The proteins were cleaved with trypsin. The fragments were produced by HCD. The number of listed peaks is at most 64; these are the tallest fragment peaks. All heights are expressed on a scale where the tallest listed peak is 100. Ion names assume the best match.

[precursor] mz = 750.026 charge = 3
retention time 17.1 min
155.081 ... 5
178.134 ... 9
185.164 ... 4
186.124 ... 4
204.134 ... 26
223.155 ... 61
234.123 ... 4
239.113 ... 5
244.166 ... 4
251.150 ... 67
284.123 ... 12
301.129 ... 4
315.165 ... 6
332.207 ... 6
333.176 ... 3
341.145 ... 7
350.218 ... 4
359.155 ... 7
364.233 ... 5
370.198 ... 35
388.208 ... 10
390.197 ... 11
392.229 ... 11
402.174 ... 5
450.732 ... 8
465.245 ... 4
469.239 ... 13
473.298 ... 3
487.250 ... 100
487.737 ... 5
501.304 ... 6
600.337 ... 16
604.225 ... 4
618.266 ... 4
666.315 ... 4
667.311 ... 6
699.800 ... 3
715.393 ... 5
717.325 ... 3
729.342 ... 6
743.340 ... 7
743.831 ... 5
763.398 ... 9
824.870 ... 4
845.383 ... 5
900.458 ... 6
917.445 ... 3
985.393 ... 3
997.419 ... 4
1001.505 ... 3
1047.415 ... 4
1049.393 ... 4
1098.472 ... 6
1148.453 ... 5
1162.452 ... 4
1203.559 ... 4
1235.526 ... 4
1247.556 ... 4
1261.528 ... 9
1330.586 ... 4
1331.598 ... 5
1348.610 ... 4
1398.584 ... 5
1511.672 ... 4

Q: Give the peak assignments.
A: 204.13 y2; 333.18 y3; 390.20 y4; 487.25 y5; 600.34 y6; 763.40 y7; 900.46 y8; 450.73 y8++; 1001.51 y9; 1203.56 y11; 666.32 y13++; 251.15 b2; 388.21 b3; 715.39 b6; 917.45 b8; 487.74 b9++; 1247.56 b12; 1348.61 b13; 743.34 b14++; 824.87 b15++; 186.12 y2-H2O; 315.17 y3-H2O; 469.24 y5-H2O; 370.20 b3-H2O; 223.16 a2; 155.08 int PG; 239.11 int TH; 284.12 int PGE; 301.13 int HY; 341.15 int PGEG; 350.22 int HIV; 364.23 int LHI; 402.17 int THY; 465.25 int HIVD

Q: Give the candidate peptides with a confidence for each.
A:
- HLHIVDSDGASDTHYIPGEGK - 0.99